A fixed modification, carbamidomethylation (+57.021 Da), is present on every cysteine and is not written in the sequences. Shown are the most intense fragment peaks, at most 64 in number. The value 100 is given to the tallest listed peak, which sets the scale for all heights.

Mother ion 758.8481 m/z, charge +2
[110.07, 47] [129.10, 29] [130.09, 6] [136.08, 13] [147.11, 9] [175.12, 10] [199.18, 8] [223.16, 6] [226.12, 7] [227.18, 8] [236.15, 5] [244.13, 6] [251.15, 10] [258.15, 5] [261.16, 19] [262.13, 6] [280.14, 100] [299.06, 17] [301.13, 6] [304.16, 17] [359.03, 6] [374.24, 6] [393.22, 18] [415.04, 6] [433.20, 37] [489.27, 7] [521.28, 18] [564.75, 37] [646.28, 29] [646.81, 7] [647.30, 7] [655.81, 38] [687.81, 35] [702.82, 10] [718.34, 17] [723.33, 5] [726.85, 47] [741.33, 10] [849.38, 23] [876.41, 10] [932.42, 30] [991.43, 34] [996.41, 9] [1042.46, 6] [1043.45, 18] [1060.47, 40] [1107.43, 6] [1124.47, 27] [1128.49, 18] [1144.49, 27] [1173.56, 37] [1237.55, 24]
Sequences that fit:
* AAHLQM(+15.99)MAVDEER, 95%
Modifications: oxidation on M6; Theoretical neutral mass: 1515.6810 Da; Precursor error: +0.4 ppm; Matched intensity: 62%; Backbone bonds with an ion: 11 of 12; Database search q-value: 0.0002
Peak assignments:
[110.07, 47] [imm(H)] [129.10, 29] [none] [130.09, 6] [none] [136.08, 13] [none] [147.11, 9] [none] [175.12, 10] [y1] [199.18, 8] [none] [223.16, 6] [int. HL-CO] [226.12, 7] [none] [227.18, 8] [none] [236.15, 5] [none] [244.13, 6] [none] [251.15, 10] [int. HL] [258.15, 5] [none] [261.16, 19] [none] [262.13, 6] [b3-H2O] [280.14, 100] [b3] [299.06, 17] [none] [301.13, 6] [none] [304.16, 17] [y2] [359.03, 6] [none] [374.24, 6] [none] [393.22, 18] [b4] [415.04, 6] [none] [433.20, 37] [y3] [489.27, 7] [none] [521.28, 18] [b5] [564.75, 37] [none] [646.28, 29] [none] [646.81, 7] [none] [647.30, 7] [y5] [655.81, 38] [y11-CH4SO++] [687.81, 35] [y11++] [702.82, 10] [none] [718.34, 17] [y6] [723.33, 5] [y12++] [726.85, 47] [p-CH4SO++] [741.33, 10] [none] [849.38, 23] [y7] [876.41, 10] [none] [932.42, 30] [y8-CH4SO] [991.43, 34] [none] [996.41, 9] [y8] [1042.46, 6] [none] [1043.45, 18] [none] [1060.47, 40] [y9-CH4SO] [1107.43, 6] [none] [1124.47, 27] [y9] [1128.49, 18] [none] [1144.49, 27] [none] [1173.56, 37] [y10-CH4SO] [1237.55, 24] [y10]

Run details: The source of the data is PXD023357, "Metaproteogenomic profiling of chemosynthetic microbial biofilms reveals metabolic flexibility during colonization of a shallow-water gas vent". Conditions of this sample: organism: microbial mat metagenome (Epsilon- and Gammaproteobacteria); material: filamentous microbial biofilm; setting: shallow-water marine gas vent, about 3 m depth; extract: total protein, Laemmli buffer and urea, in-gel trypsin digest; method: label-free nanoLC-MS/MS, C18, Q Exactive HF, data-dependent acquisition. The proteins underwent trypsin digestion.